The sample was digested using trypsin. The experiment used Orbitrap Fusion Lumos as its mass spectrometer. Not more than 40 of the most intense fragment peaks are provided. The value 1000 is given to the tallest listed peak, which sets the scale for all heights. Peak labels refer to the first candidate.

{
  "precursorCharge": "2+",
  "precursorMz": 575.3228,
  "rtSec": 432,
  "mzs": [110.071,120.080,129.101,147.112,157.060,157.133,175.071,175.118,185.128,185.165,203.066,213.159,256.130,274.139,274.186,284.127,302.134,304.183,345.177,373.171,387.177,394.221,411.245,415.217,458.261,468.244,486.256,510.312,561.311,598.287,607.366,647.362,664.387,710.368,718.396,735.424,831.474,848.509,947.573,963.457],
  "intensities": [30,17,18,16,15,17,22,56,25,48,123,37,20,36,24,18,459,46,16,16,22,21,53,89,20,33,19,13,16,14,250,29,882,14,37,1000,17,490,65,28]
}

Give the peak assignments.
175.118	y1 +R
274.186	y2 +V
411.245	y3 +H
510.312	y4 +V
607.366	y5 +P
304.183	y5²⁺
664.387	y6 +G
735.424	y7 +A
848.509	y8 +L
947.573	y9 +V
203.066	b2 +SD
302.134	b3 +V
415.217	b4 +L
486.256	b5 +A
394.221	y3-NH3
647.362	y6-NH3
718.396	y7-NH3
831.474	y8-NH3
468.244	b5-H2O
175.071	a2
274.139	a3
458.261	a5
157.133	int LA-CO
185.128	int LA
185.165	int VL-CO
213.159	int VL
110.071	imm. H

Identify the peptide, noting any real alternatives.
SDVLAGPVHVR 0.99

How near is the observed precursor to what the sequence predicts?
Computed m/z 575.3224, giving +0.7 ppm error.

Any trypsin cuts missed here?
Count: 0.